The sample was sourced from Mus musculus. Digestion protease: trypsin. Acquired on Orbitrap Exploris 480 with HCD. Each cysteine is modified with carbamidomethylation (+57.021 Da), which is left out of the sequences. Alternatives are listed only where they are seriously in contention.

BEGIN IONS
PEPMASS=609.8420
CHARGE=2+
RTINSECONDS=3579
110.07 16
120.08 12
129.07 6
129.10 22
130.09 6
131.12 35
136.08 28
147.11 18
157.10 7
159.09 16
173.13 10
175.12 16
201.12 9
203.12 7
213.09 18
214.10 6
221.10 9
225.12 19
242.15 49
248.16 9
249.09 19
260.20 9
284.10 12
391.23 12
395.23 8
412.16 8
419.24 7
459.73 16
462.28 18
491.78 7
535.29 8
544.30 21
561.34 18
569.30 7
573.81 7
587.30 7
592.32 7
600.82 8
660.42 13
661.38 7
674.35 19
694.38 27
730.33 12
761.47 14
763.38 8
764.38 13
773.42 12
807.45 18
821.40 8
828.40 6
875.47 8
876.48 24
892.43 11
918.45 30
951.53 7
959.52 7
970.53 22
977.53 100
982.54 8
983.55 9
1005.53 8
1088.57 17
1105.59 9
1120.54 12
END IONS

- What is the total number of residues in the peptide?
  The peptide is 11 residues long.

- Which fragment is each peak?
  y1-H2O: 129.10
y1-NH3: 130.09
y1: 147.11
b2-NH3: 225.12
b2: 242.15
y2: 260.20
y3: 391.23
y4: 462.28
y10-H2O++: 544.30
y5: 561.34
y6: 660.42
y7: 761.47
y8: 876.48
y9-H2O: 959.52
y9: 977.53
y10-NH3: 1088.57
y10: 1105.59

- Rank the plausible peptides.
  IQTDTVVAMLK (99%)
Probable co-eluting peptide: M(ox)TYIGEIFTK [z=2] - y2 248.16, b2 249.09, y3 395.23, b3 412.16, y6 694.38, y7 807.45, y8 970.53